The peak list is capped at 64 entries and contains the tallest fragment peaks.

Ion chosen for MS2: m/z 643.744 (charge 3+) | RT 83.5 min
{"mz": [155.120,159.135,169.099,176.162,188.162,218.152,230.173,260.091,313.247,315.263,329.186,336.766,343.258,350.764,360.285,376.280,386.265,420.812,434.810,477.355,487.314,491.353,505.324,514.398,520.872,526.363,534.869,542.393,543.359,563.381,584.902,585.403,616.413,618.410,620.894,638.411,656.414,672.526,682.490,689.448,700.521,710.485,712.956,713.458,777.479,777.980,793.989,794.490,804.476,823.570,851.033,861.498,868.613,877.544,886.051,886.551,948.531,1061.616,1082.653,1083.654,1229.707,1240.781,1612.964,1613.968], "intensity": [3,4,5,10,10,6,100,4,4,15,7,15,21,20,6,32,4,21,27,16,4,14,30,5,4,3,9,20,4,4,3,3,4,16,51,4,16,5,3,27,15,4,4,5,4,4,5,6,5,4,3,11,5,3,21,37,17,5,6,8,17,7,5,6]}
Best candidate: (+229.16)-LK(+229.16)PALSGDALEK(+229.16)
Estimated probability: 99%
Formula: C79[13C]12H156N17[15N]3O24 | Matched intensity: 68% | Bonds covered: 10 of 11 | Protein: Cobalamin B12-binding domain protein (Dhaf_0720, B8FVZ8) | Precursor neutral mass: 1928.210 Da | Stretches of unproven order: P3-A4
Annotation:
230.173 tag ion
620.894 b8^2+
376.280 y1
505.324 y2
689.448 y4
434.810 b4^2+
343.258 b1
350.764 b2^2+
1229.707 y10
948.531 y7
656.414 b9^2+
618.410 y3
315.263 a1
700.521 b2
491.353 b5^2+
861.498 y6
534.869 b6^2+
1240.781 b8
329.186 internal-ALSG
794.490 y11^2+ isotope
1061.616 y8
793.989 y11^2+
804.476 y5
169.099 internal-PA
713.458 b10^2+ isotope
672.526 a2
868.613 b4
777.980 b11^2+ isotope
712.956 b10^2+
260.091 internal-SGD
777.479 b11^2+
487.314 y2-H2O
563.381 b7^2+
526.363 internal-K(+229.16)PA

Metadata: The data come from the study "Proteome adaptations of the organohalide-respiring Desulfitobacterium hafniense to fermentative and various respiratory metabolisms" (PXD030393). This one is from Desulfitobacterium hafniense DCB-2. Recorded for this sample: strain: DCB-2; material: cells; extract: OFF-Gel peptide fraction; fraction: 06. The enzyme used for digestion was trypsin. Instrument: Orbitrap Fusion Lumos; fragmentation: HCD.